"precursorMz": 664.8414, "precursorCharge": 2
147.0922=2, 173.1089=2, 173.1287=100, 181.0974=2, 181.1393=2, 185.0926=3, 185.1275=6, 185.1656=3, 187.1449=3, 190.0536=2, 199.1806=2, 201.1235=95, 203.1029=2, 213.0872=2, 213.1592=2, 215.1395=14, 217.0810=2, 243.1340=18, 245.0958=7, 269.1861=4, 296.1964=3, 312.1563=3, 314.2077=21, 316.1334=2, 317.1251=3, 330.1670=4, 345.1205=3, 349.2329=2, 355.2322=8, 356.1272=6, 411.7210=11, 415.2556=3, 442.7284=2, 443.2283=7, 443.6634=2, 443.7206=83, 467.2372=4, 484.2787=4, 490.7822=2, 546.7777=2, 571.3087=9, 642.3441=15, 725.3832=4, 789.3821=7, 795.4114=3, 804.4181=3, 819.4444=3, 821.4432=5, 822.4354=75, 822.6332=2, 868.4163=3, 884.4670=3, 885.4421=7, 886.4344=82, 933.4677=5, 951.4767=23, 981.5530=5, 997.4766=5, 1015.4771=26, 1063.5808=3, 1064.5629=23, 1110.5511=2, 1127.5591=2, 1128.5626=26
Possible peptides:
1. TVIEPM(ox)ASEGLR(+10) | 99%
Calculated mass: 1327.6681 Da; Error: +0.1 ppm; Bond coverage: 9 of 11; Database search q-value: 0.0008; Organism: Homo sapiens; Neutral mass: 1327.668 Da
Labelled peaks: 173.1287 [a2], 185.1275 [y1], 185.1656 [internal VI-CO], 201.1235 [b2], 213.1592 [internal VI], 215.1395 [internal IE-CO], 217.0810 [internal SE], 243.1340 [internal IE], 245.0958 [internal PM(ox)], 296.1964 [b3-H2O], 314.2077 [b3], 316.1334 [internal PM(ox)A], 355.2322 [y3], 411.7210 [y8-CH4SO++], 443.7206 [y8++], 484.2787 [y4], 571.3087 [y5], 642.3441 [y6], 725.3832 [y7-CH4SO], 789.3821 [y7], 822.4354 [y8-CH4SO], 868.4163 [y8-H2O], 886.4344 [y8], 951.4767 [y9-CH4SO], 1015.4771 [y9], 1064.5629 [y10-CH4SO], 1110.5511 [y10-H2O], 1128.5626 [y10]

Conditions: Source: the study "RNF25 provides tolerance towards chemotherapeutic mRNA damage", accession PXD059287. Source species: Homo sapiens. Conditions of this sample: strain: HAP1; material: cells; dose: 5 µM; time: 4 hours; extract: diGly (ubiquitin remnant) peptide enrichment. enzyme=trypsin. Spectra were acquired by HCD fragmentation; the instrument was Q Exactive Plus.